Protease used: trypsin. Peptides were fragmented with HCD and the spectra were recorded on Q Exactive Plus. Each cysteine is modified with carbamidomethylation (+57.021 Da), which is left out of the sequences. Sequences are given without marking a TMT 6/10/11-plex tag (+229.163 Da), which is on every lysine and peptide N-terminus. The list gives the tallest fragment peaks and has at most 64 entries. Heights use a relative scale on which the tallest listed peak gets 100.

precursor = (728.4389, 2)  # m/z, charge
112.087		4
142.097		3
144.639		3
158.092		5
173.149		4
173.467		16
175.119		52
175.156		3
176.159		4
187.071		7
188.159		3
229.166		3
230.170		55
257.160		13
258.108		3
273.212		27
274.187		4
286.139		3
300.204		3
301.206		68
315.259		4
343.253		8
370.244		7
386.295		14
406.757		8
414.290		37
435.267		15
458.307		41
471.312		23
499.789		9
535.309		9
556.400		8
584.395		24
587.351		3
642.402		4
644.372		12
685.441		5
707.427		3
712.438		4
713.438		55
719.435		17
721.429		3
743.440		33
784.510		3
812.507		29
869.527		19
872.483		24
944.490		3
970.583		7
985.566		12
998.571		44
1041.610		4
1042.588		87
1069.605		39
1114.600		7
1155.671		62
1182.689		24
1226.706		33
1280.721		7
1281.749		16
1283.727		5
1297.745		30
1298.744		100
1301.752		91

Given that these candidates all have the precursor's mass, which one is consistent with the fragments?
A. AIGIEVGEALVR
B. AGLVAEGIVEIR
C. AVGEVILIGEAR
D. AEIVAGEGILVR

A. Matched b and y ions: 21 for A, 6 for B, 4 for C and 10 for D.

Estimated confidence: 99%
Identified fragments:
| m/z | ion |
|---|---|
| 112.09 | imm. R-NH3 |
| 158.09 | y1-NH3 |
| 175.12 | y1 |
| 187.07 | int GE |
| 230.17 | tag ion |
| 257.16 | y2-NH3 |
| 258.11 | int GEA |
| 273.21 | a1 |
| 274.19 | y2 |
| 286.14 | int EVG |
| 301.21 | b1 |
| 370.24 | y3-NH3 |
| 386.30 | a2 |
| 414.29 | b2 |
| 458.31 | y4 |
| 471.31 | b3 |
| 556.40 | a4 |
| 584.40 | b4 |
| 587.35 | y5 |
| 644.37 | y6 |
| 685.44 | a5 |
| 713.44 | b5 |
| 719.44 | parent-H2O^2 |
| 743.44 | y7 |
| 784.51 | a6 |
| 812.51 | b6 |
| 869.53 | b7 |
| 872.48 | y8 |
| 985.57 | y9 |
| 998.57 | b8 |
| 1041.61 | a9 |
| 1042.59 | y10 |
| 1069.61 | b9 |
| 1155.67 | y11 |
| 1182.69 | b10 |
| 1281.75 | b11 |